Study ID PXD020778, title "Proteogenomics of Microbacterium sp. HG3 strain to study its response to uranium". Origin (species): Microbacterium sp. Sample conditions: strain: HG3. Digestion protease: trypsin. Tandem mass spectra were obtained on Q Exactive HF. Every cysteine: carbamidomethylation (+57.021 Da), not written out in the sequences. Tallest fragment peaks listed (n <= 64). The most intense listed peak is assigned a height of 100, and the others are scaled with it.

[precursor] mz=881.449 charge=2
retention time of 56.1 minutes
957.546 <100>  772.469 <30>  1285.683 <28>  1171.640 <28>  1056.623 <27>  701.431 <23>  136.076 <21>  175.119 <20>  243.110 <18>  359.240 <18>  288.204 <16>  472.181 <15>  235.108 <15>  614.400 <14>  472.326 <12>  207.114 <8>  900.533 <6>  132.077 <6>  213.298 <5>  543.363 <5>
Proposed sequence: AYNQNDVGQASAALALR
Confidence in the match: almost certain
Close rivals: n/a
Mods: none | Formula: C74H120N24O26 | Share of listed intensity explained: 97% | Cleavages seen: 14 of 16 | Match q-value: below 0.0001
Annotation:
957.546 <100> [y10]  772.469 <30> [y8]  1285.683 <28> [y13]  1171.640 <28> [y12]  1056.623 <27> [y11]  701.431 <23> [y7]  136.076 <21> [imm Y]  175.119 <20> [y1]  243.110 <18> [internal NQ]  359.240 <18> [y3]  288.204 <16> [y2]  472.181 <15> [internal NQND]  235.108 <15> [b2]  614.400 <14> [y6]  472.326 <12> [y4]  207.114 <8> [a2]  900.533 <6> [y9]  132.077 <6> [?]  213.298 <5> [?]  543.363 <5> [y5]